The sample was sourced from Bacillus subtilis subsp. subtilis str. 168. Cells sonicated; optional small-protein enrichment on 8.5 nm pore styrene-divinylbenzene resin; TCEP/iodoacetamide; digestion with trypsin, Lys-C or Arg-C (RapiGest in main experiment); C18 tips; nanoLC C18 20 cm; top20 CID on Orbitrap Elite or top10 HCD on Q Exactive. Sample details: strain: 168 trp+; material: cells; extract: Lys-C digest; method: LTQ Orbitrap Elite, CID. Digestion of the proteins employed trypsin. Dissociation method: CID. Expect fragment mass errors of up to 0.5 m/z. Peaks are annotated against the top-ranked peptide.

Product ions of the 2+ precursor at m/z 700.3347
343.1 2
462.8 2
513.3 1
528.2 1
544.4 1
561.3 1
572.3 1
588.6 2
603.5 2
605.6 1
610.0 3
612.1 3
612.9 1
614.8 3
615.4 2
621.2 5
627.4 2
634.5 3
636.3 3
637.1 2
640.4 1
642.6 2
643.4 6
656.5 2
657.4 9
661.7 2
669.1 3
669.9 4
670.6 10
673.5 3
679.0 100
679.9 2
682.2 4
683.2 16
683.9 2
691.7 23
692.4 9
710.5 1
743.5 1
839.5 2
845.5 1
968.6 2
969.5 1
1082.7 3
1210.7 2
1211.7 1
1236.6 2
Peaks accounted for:
- 839.5: b6
- 968.6: b7
- 1082.7: b8
- 673.5: y5-NH3
- 692.4: b5-H2O
- 691.7: precursor-H2O 2+
- 969.5: b7 isotope
Peptide candidates:
1. DRYFQEENK(+43.01)K, 0.75
2. DRYFQEENKK(+43.01), 0.15
The fragments leave the site open.
Protein match: Inosine-5'-monophosphate dehydrogenase (guaB, P21879) | Neutral mass: 1398.655 Da